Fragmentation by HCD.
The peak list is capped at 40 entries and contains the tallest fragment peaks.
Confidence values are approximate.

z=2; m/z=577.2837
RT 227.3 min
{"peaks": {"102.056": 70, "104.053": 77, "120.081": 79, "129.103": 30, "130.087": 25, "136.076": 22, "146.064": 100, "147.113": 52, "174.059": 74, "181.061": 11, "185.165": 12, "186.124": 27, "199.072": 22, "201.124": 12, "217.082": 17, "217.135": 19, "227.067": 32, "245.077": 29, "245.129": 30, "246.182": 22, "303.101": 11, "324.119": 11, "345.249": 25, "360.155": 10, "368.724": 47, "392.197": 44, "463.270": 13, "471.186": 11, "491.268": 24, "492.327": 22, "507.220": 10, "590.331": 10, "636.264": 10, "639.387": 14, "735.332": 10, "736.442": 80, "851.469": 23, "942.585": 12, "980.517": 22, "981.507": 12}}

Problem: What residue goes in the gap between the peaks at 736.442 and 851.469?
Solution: The observed gap, 115.027, agrees with the residue mass of aspartate (D), 115.027.

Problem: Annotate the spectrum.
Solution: 147.11 is y1 +K | 246.18 is y2 +V | 345.25 is y3 +V | 639.39 is y5 +FF | 736.44 is y6 +P | 368.72 is y6 2+ | 851.47 is y7 +D | 980.52 is y8 +E | 174.06 is b1 +[Acetyl]-M | 303.10 is b2 +E | 129.10 is y1-H2O | 130.09 is y1-NH3 | 146.06 is a1 | 217.08 is int. ED-CO | 217.14 is int. PF-CO | 227.07 is int. ED-H2O | 245.08 is int. ED | 245.13 is int. PF | 360.16 is int. DPF | 392.20 is int. PFF | 491.27 is int. PFFV | 102.06 is Imm-E | 104.05 is Imm-M | 120.08 is Imm-F

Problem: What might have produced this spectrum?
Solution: [Acetyl]-MEDPFFVVK [near certain, 99%]